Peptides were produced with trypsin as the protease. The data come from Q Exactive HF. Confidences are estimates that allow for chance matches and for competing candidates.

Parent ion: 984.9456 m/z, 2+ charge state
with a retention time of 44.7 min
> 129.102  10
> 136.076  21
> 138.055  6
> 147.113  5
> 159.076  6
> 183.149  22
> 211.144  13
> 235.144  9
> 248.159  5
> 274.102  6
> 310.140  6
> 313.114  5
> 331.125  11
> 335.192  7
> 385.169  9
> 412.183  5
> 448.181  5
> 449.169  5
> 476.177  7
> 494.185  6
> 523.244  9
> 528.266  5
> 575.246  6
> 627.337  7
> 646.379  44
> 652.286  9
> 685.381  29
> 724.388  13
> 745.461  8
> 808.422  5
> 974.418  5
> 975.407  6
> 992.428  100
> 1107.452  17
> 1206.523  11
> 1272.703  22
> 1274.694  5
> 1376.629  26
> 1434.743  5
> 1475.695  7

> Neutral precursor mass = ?
The value is 1967.877 Da, the product of (m/z − 1.00728) and 2.

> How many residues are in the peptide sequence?
Its length is 19 residues.

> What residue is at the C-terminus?
The residue is arginine (R).

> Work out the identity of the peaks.
m/z 523.244: y5
m/z 652.286: y6 +E
m/z 992.428: y9 +PNE
m/z 1107.452: y10 +D
m/z 1206.523: y11 +V
m/z 1376.629: y13 +GL
m/z 1475.695: y14 +V
m/z 159.076: b2 +GT
m/z 331.125: b4 +GD
m/z 494.185: b5 +Y
m/z 974.418: y9-H2O
m/z 975.407: y9-NH3
m/z 313.114: b4-H2O
m/z 476.177: b5-H2O
m/z 575.246: b6-H2O
m/z 274.102: internal TGD
m/z 136.076: immonium Y

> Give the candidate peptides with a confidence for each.
#1 GTGDYVGLVDPNEESSSSR: confident